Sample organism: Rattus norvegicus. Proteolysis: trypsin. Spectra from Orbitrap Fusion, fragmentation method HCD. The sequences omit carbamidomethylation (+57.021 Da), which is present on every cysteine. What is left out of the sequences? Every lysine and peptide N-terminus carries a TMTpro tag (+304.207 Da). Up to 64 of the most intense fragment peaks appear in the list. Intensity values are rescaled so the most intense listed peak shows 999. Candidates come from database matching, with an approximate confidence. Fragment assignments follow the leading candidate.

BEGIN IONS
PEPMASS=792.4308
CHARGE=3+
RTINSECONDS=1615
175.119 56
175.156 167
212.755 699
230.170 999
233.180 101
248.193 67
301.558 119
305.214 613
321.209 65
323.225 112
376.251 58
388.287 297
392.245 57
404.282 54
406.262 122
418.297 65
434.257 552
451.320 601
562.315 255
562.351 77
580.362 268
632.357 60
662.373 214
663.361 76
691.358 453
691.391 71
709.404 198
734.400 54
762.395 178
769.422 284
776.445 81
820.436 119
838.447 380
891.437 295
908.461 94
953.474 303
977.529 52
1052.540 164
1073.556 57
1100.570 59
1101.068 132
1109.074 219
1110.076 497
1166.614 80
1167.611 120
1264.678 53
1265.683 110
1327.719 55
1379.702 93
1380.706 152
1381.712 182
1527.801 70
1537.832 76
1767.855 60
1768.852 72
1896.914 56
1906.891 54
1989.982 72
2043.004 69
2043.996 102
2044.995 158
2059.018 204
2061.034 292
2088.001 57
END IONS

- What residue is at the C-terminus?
  Lysine (K).

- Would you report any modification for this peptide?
  No, nothing to report.

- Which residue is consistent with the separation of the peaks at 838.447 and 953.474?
  Here the gap is 115.027, a match for aspartate (D) with its residue mass of 115.027.

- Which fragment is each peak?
  451.320  y1 +K
580.362  y2 +E
709.404  y3 +E
838.447  y4 +E
953.474  y5 +D
1052.540  y6 +V
434.257  b1 +E
562.315  b2 +Q
691.358  b3 +E
762.395  b4 +A
891.437  b5 +E
662.373  b6++ +K
1537.832  b8 +VD
769.422  b8++
562.351  y2-H2O
691.391  y3-H2O
820.436  y4-H2O
406.262  a1
663.361  a3
734.400  a4
776.445  internal EKVD
305.214  intact tag

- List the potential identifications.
  - EQEAEKVDEEEK - 99%

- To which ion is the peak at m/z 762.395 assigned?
  That peak, m/z 762.395, is b4: the first 4 residues (EQEA), charge 1+.